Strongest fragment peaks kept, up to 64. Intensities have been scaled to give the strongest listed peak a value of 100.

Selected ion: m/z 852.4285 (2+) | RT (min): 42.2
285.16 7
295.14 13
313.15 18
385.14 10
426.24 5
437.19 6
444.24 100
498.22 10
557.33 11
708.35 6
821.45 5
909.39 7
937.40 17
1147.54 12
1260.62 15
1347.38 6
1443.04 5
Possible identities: {"YEFPGDDIPIIPGSAL": "60%"}
Precursor neutral mass: 1702.842 Da
Marked peaks: 313.15 int PGSA, 385.14 int PGDD, 426.24 y_5-H2O, 444.24 y_5, 498.22 int PGDDI, 557.33 y_6, 937.40 b_8, 1147.54 b_10, 1260.62 b_11

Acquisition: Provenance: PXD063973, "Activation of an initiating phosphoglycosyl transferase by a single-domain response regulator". The sample analysed here came from Myxococcus xanthus DK 1622. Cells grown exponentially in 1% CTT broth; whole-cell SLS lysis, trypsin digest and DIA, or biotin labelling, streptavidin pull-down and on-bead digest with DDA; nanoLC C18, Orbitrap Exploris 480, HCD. The sample: strain: DK1622 background; material: cells. Proteolytic enzyme: trypsin. The measurements used Orbitrap Exploris 480 as the mass spectrometer and HCD for fragmentation.